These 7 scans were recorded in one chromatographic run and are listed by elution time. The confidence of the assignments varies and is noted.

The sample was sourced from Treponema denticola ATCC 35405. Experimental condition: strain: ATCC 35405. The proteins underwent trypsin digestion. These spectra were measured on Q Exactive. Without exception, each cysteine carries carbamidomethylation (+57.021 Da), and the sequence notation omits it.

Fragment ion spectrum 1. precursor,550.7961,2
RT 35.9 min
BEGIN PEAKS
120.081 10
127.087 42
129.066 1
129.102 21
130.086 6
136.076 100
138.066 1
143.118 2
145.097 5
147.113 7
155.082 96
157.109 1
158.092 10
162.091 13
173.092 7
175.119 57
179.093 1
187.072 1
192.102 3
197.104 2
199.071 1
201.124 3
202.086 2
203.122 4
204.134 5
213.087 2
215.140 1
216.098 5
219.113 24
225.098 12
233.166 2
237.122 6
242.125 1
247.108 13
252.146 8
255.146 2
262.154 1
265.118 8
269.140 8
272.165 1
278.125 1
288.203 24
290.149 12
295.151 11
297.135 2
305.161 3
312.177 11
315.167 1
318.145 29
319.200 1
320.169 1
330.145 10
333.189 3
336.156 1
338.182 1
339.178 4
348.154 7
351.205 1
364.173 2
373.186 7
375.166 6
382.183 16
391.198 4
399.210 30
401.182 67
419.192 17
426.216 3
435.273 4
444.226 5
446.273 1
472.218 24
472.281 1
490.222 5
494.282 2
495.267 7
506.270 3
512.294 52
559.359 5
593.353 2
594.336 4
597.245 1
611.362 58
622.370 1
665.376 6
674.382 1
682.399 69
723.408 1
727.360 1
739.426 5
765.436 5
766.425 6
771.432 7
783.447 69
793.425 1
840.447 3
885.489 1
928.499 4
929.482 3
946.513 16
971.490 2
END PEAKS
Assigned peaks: 127.09 a2+; 136.08 Y immonium; 145.10 int(TA-CO); 155.08 b2+; 157.11 y1-H2O+; 158.09 y1-NH3+; 173.09 int(TA); 175.12 y1+; 197.10 int(SH-CO); 201.12 int(IS); 225.10 int(SH); 237.12 int(YT-CO); 247.11 int(YT-H2O); 265.12 int(YT); 290.15 a3+; 295.15 y2-NH3+; 312.18 y2+; 318.15 b3+; 320.17 int(ISH-H2O); 333.19 y6-NH3++; 336.16 int(YTA); 338.18 int(ISH); 382.18 y3-NH3+; 391.20 a4+; 399.21 y3+; 401.18 b4-H2O+; 419.19 b4+; 472.22 b5-H2O+; 494.28 y4-H2O+; 495.27 y4-NH3+; 512.29 y4+; 593.35 y5-H2O+; 594.34 y5-NH3+; 611.36 y5+; 665.38 y6-NH3+; 682.40 y6+; 765.44 y7-H2O+; 766.43 y7-NH3+; 783.45 y7+; 928.50 y8-H2O+; 929.48 y8-NH3+; 946.51 y8+
Match: (+26.02)-AGYTAVISHR
Estimated confidence: 90%
Precursor mass error: +0.2 ppm
Explained intensity: 78%
Organism: Treponema denticola

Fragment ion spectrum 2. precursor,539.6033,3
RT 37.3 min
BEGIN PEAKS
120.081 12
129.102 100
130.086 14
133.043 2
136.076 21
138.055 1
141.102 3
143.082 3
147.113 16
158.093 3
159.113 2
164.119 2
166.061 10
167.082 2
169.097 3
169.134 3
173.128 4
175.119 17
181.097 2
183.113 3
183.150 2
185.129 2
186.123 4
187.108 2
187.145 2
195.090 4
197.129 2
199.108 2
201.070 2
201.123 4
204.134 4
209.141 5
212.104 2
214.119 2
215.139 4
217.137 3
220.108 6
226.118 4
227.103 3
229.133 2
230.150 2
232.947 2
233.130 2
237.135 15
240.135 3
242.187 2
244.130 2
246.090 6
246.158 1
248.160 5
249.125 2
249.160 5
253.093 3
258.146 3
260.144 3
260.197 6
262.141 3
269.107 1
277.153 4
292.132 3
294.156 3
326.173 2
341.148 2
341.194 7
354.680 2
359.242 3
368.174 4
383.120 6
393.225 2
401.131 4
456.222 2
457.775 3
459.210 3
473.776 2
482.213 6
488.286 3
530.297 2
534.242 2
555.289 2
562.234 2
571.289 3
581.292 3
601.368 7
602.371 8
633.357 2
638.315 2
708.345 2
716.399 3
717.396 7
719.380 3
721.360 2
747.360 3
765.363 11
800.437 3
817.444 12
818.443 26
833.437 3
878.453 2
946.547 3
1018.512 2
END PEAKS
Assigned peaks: 129.10 y1-H2O+; 130.09 y1-NH3+; 147.11 y1+; 186.12 y2-H2O+; 187.11 y2-NH3+; 204.13 y2+; 209.14 a2+; 237.14 b2+; 341.19 y3+; 354.68 y6++; 368.17 b3+; 456.22 y4+; 482.21 b4+; 555.29 y5+; 581.29 b5+; 638.32 b6+; 708.35 y6+; 747.36 y7-H2O+; 765.36 y7+; 878.45 y8+; 1018.51 y10-H2O+
Match: VHMNVGTIGH(+15.99)VDHGK
Estimated confidence: 75%

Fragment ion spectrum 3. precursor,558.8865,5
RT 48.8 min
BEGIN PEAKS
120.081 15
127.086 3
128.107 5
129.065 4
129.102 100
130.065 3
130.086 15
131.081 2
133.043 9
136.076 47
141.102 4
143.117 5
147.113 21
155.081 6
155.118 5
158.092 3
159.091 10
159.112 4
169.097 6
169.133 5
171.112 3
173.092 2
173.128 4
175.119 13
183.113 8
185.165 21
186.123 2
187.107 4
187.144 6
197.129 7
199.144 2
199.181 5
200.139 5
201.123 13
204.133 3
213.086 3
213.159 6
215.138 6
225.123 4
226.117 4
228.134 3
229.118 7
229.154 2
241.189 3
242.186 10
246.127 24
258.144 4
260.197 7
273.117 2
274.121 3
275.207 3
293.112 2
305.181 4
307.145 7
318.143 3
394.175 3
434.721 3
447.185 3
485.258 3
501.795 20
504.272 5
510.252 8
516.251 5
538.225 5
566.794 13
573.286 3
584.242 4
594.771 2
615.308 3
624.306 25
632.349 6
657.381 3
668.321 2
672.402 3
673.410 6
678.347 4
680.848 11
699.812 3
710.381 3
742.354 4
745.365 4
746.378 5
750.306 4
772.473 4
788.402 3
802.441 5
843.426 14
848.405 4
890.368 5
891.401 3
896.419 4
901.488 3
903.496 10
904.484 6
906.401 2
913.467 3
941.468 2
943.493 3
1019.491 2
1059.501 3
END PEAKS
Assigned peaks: 129.10 y1-H2O+; 130.09 y1-NH3+; 133.04 C(cam) immonium; 136.08 Y immonium; 147.11 y1+; 226.12 int(APG); 242.19 b2+; 307.15 y2+; 318.14 int(PGY); 394.18 y3+; 447.19 int(PGYE); 510.25 y9++; 538.23 y5+; 566.79 y10++; 615.31 y11-H2O++; 624.31 y11++; 680.85 y12++; 745.37 y13++; 750.31 y7+; 906.40 y8+; 1019.49 y9+
Match: IKPGSM(+15.99)GKPAPGYEIDIIRPDGSSCK at M+1
Estimated confidence: 70%
Competing matches: IKPGSMGKPAP(+15.99)GYEIDIIRPDGSSCK at M+1, probability 10%; IKP(+15.99)GSMGKPAPGYEIDIIRPDGSSCK at M+1, probability 10%
Positional isomers that this scan does not fully resolve.
Organism: Treponema denticola

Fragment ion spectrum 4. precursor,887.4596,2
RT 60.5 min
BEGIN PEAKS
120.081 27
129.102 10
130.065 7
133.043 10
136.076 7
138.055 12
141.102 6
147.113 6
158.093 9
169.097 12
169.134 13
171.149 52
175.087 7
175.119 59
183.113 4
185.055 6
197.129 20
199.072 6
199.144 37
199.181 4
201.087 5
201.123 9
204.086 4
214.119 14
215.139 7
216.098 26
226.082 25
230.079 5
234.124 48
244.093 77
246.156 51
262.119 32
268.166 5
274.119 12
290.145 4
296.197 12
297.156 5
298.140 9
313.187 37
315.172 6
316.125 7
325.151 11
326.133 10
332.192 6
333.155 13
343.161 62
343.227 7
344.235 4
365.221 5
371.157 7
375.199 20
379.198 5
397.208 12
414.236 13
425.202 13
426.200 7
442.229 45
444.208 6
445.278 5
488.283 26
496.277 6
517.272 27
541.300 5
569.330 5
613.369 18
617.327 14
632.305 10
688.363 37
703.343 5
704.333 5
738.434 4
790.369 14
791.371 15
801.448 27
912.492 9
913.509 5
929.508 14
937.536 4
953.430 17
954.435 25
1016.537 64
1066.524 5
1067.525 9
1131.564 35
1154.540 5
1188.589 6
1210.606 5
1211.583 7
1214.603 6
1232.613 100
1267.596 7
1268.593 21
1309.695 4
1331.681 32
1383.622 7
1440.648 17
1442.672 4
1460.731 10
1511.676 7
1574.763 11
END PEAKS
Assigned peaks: 158.09 y1-NH3+; 171.15 a2+; 175.12 y1+; 183.11 int(VT-H2O); 199.14 b2+; 201.09 int(AE); 201.12 int(VT); 214.12 int(VN); 216.10 int(SQ); 226.08 int(NE-H2O); 244.09 int(NE); 246.16 y2+; 313.19 b3+; 325.15 int(VNE-H2O); 343.16 int(VNE); 375.20 y3+; 414.24 a4+; 425.20 b4-NH3+; 442.23 b4+; 444.21 int(NEVT); 488.28 y4+; 541.30 b5+; 617.33 y5+; 688.36 y6+; 801.45 y7+; 929.51 y8+; 1016.54 y9+; 1131.56 y10+; 1214.60 y11-H2O+; 1232.61 y11+; 1268.59 b12-NH3+; 1331.68 y12+; 1460.73 y13+; 1574.76 y14+
Match: VVNEVTDSQLAEIEAR at M+1
Estimated confidence: 99%
Explained intensity: 60%
Organism: Treponema denticola

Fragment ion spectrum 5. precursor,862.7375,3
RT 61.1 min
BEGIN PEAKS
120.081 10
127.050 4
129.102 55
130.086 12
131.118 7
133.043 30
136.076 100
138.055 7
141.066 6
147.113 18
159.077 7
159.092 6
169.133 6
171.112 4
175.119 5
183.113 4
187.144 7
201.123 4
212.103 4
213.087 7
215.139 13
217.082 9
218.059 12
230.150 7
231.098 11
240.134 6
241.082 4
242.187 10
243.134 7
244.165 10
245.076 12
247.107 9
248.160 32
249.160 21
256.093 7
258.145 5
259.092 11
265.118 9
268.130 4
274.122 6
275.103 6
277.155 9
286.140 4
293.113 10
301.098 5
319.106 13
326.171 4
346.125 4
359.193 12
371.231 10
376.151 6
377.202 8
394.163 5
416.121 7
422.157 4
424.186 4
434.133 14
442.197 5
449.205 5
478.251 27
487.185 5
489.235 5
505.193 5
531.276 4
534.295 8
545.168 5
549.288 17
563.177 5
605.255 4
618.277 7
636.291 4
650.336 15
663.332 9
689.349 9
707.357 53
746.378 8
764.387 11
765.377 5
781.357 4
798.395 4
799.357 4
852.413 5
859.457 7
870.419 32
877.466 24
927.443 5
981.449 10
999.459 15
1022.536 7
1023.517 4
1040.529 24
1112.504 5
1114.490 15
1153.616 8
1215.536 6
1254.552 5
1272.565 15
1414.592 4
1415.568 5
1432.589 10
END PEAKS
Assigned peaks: 129.10 y1-H2O+; 130.09 y1-NH3+; 133.04 C(cam) immonium; 136.08 Y immonium; 141.07 int(GT-H2O); 147.11 y1+; 159.08 int(GT); 187.14 int(TL-CO); 213.09 int(ET-H2O); 215.14 int(TL); 217.08 int(TD); 218.06 int(CG); 230.15 y2-H2O+; 231.10 int(ET); 240.13 int(KE-H2O); 242.19 b2+; 245.08 int(DE); 248.16 y2+; 249.16 int(LY-CO); 258.15 int(KE); 265.12 int(EY-CO); 274.12 int(IC); 275.10 int(EY-H2O); 277.16 int(LY); 293.11 int(EY); 301.10 int(CGT-H2O); 319.11 int(CGT); 346.13 int(TDE); 359.19 y3-H2O+; 371.23 b3+; 376.15 int(YET-H2O); 377.20 y3+; 394.16 int(YET); 422.16 int(EYE); 434.13 int(CGTD); 478.25 y4+; 531.28 y5-H2O+; 534.30 b4+; 549.29 y5+; 650.34 y6+; 663.33 b5+; 689.35 y7-H2O+; 707.36 y7+; 746.38 b6-H2O+; 764.39 b6+; 852.41 y8-H2O+; 859.46 b7-H2O+; 870.42 y8+; 877.47 b7+; 981.45 y9-H2O+; 999.46 y9+; 1040.53 b8+; 1114.49 y10+; 1153.62 b9+; 1215.54 y11+; 1254.55 y12-H2O+; 1272.57 y12+; 1415.57 y13-NH3+; 1432.59 y13+
Match: LKEYETLYICGTDEYGTATETK at M+1
Estimated confidence: 99%
Explained intensity: 79%
Organism: Treponema denticola

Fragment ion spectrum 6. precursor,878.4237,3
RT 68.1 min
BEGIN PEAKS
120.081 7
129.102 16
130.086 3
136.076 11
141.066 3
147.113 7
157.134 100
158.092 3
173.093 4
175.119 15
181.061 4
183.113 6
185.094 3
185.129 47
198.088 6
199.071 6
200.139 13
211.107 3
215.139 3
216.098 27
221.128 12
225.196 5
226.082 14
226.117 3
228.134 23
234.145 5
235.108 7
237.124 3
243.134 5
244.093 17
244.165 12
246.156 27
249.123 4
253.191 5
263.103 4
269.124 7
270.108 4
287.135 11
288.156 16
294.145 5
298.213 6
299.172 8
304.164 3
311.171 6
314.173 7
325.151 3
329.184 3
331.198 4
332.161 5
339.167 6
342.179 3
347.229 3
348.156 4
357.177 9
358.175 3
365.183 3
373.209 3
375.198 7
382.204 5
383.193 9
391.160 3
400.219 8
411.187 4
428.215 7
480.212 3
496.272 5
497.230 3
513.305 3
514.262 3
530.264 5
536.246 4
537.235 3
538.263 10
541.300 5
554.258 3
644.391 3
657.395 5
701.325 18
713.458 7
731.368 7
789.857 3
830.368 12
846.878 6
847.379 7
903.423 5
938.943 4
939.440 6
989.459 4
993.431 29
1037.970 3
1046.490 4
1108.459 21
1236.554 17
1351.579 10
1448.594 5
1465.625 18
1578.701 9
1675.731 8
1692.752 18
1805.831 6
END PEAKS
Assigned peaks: 136.08 Y immonium; 157.13 a2+; 158.09 y1-NH3+; 173.09 int(TA); 175.12 y1+; 185.13 b2+; 198.09 int(NT-H2O); 200.14 int(NL-CO); 215.14 int(IE-CO); 216.10 int(NT); 226.08 int(EN-H2O); 228.13 int(NL); 243.13 int(IE); 244.09 int(EN); 246.16 y2+; 269.12 int(NTA-H2O); 287.14 int(NTA); 299.17 int(AIN); 311.17 int(LNT-H2O); 314.17 b3+; 329.18 int(LNT); 339.17 int(IEN-H2O); 342.18 int(NLN); 357.18 int(IEN); 358.18 y3-NH3+; 375.20 y3+; 400.22 a4+; 411.19 b4-NH3+; 428.22 b4+; 513.31 a5+; 538.26 y4+; 541.30 b5+; 701.33 y5+; 789.86 y12++; 830.37 y6+; 846.88 y13++; 847.38 y13++ isotope; 903.42 y14++; 938.94 y15++; 939.44 y15++ isotope; 989.46 y16++; 993.43 y7+; 1037.97 y17-NH3++; 1046.49 y17++; 1108.46 y8+; 1236.55 y9+; 1351.58 y10+; 1448.59 y11-NH3+; 1465.63 y11+; 1578.70 y12+; 1675.73 y13-NH3+; 1692.75 y13+; 1805.83 y14+
Match: AIENLNTAINLNDKDYEYYEAR at M+1
Estimated confidence: 99%
Explained intensity: 72%
Organism: Treponema denticola

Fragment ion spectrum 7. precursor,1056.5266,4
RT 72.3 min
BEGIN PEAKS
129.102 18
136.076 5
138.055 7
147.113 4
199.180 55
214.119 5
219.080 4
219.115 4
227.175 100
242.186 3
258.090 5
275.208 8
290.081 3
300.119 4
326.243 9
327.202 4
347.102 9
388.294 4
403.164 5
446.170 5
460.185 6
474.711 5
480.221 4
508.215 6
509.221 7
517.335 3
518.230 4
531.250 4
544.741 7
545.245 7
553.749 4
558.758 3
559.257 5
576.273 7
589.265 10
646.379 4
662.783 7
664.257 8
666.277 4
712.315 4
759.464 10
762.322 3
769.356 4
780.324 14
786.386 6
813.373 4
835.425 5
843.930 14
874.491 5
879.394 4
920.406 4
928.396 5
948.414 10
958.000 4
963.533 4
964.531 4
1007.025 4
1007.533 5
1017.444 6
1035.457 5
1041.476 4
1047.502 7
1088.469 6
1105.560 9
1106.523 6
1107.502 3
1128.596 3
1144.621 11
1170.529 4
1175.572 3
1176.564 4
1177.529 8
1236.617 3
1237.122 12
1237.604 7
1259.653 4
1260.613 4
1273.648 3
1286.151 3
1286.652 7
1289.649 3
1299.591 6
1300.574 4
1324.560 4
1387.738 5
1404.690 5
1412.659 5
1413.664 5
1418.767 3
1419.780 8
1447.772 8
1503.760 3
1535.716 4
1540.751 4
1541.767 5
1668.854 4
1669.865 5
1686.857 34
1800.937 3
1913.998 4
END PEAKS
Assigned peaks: 129.10 y1-H2O+; 147.11 y1+; 199.18 a2+; 214.12 int(VN); 219.08 int(AM(+15.99)); 227.18 b2+; 242.19 int(LK); 275.21 y2+; 290.08 int(CE); 300.12 int(PDS); 326.24 b3+; 327.20 int(IVN); 347.10 int(GCE); 388.29 y3+; 403.16 int(CEI); 446.17 int(VGCE); 460.19 int(GCEI); 508.22 int(PDSAH); 509.22 int(PDSAH) isotope; 517.34 y4+; 646.38 y5+; 759.46 y6+; 835.43 y15-NH3++; 843.93 y15++; 874.49 y7+; 1007.03 y18++; 1007.53 y18++ isotope; 1105.56 b11+; 1144.62 y10+; 1175.57 y33+++; 1236.62 y22++; 1237.12 y22++ isotope; 1259.65 y11+; 1273.65 b13+; 1286.15 y23++; 1286.65 y23++ isotope; 1387.74 y12+; 1668.85 y15-H2O+; 1669.87 y15-H2O+ isotope; 1686.86 y15+; 1914.00 y17+
Match: ILVPDSAHGTNPASAAM(+15.99)VGCEIVNIPSDKDGNVDIEELKK at M+3
Estimated confidence: 65%
Competing matches: ILVPDSAHGTNPASAAM(+15.99)VGCEIVN(+0.98)IPSDKDGNVDIEELKK at M+2, probability 30%
A deamidated peptide is hard to tell from a heavier isotope of the unmodified one.
Organism: Treponema denticola